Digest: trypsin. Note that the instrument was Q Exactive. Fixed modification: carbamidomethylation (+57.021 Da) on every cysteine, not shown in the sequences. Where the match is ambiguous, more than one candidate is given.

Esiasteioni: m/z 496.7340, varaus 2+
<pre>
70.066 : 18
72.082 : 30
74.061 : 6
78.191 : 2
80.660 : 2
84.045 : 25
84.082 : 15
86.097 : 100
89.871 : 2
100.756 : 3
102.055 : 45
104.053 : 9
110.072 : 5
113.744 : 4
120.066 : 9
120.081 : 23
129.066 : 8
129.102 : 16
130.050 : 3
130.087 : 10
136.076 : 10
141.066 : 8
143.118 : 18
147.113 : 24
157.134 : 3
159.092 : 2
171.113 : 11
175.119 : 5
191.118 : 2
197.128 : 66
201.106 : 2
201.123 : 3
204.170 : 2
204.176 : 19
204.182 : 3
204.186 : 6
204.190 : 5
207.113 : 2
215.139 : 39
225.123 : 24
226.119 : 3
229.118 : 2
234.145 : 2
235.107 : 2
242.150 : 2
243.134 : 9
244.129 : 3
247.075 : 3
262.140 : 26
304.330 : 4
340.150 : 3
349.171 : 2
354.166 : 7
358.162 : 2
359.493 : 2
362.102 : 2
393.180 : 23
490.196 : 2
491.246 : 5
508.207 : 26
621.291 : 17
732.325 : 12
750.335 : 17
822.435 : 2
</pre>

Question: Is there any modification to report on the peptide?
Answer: No modification to report.

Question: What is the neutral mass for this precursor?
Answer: Computed: 991.453 Da. Method: (m/z − 1.00728) × 2.

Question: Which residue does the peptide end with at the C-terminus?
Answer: Lysine, i.e. K.

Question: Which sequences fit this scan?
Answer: ELELDMDK
Reliability: high
Not ruled out: none close

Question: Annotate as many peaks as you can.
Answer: immonium E-H2O = 84.05; immonium K-NH3 = 84.08; immonium L/I = 86.10; a1 = 102.06; immonium M = 104.05; y1-H2O = 129.10; y1-NH3 = 130.09; y1 = 147.11; internal-LD-CO = 201.12; a2 = 215.14; b2-H2O = 225.12; internal-LD = 229.12; b2 = 243.13; y2-H2O = 244.13; internal-DM = 247.08; y2 = 262.14; internal-ELD-H2O = 340.15; b3-H2O = 354.17; internal-ELD = 358.16; internal-DMD = 362.10; y3 = 393.18; y4-H2O = 490.20; y4 = 508.21; y5 = 621.29; y6-H2O = 732.33; y6 = 750.34

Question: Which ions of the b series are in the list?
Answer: b2.

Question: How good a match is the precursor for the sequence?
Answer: The m/z calculates to 496.7339, so the error is +0.2 ppm.

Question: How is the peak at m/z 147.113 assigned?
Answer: The identity of the m/z 147.113 peak is y1: the last residue (K), charge 1+.

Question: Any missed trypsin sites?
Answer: Zero.